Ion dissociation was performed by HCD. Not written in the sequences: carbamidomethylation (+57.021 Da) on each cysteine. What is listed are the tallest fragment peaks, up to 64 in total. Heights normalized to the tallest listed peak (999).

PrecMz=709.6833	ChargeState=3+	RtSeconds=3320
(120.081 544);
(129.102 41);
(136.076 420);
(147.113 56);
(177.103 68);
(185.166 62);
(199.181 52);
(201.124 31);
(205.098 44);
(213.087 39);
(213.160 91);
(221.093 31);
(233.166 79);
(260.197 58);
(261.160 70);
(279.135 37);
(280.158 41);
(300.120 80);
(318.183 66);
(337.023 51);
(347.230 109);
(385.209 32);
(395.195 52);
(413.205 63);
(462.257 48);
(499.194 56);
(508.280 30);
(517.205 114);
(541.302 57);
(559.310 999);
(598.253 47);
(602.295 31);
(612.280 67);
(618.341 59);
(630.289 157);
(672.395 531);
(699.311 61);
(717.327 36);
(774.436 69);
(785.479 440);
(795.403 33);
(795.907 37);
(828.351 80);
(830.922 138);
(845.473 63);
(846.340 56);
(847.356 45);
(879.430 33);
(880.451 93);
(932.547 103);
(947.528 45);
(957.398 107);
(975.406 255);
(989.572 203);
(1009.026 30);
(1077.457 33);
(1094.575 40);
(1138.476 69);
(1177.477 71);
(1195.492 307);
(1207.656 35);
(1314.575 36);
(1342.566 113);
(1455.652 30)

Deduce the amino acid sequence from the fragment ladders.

The precursor's neutral mass is 2126.028 Da, given m/z 709.6833 and charge 3+.

y ions read from the C-terminal end; the starting point is water plus a proton (19.018):
y1 147.113: +128.095 = K
y2 260.197: +113.084 = L/I
y3 347.230: +87.033 = S
y4 462.257: +115.027 = D
y5 559.310: +97.053 = P
y6 672.395: +113.085 = L/I
y7 785.479: +113.084 = L/I
y8 932.547: +147.068 = F
y9 989.572: +57.025 = G
From the last y ion to the whole peptide (MH+): 1137.46 = residues left unassigned

b series, read from the N-terminus, starting from a proton (1.007):
b? 517.205: +516.198 = residues left unassigned
b? 630.289: +113.084 = L/I
b? 717.327: +87.038 = S
b? 975.406: +258.079 = tentatively E + E
b? 1138.476: +163.070 = Y
b? 1195.492: +57.016 = G
b? 1342.566: +147.074 = F
b? 1455.652: +113.086 = L/I

So far the sequence reads <516.198>LS<258.079>YGFLLPDSLK, with masses in place of the unread parts. L stands for leucine or isoleucine, which have the same mass.

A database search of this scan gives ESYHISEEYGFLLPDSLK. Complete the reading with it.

Gap 516.198 -> ESYH (516.197)
Gap 258.079 -> EE (258.085)
Its calculated mass is 2126.021 Da, and the precursor gives 2126.028.

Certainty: 99%
Assignments:
* 559.310 = y5
* 120.081 = imm. F
* 672.395 = y6
* 785.479 = y7
* 136.076 = imm. Y
* 1195.492 = b10
* 975.406 = b8
* 989.572 = y9
* 630.289 = b5
* 517.205 = b4
* 1342.566 = b11
* 347.230 = y3
* 957.398 = b8-H2O
* 932.547 = y8
* 300.120 = PDS internal
* 828.351 = b7-H2O
* 233.166 = FL-CO internal
* 1177.477 = b10-H2O
* 261.160 = FL internal
* 1138.476 = b9
* 177.103 = GF-CO internal
* 612.280 = b5-H2O
* 318.183 = GFL internal
* 413.205 = LPDS internal
* 699.311 = b6-H2O
* 260.197 = y2
* 541.302 = y5-H2O
* 499.194 = b4-H2O
* 147.113 = y1
* 462.257 = y4
* 598.253 = b10^2
* 205.098 = GF internal
* 280.158 = y5^2
* 129.102 = y1-H2O
* 213.087 = PD internal
* 717.327 = b6
* 1314.575 = a11
* 602.295 = a5
* 221.093 = YG internal
* 201.124 = IS internal
* 1455.652 = b12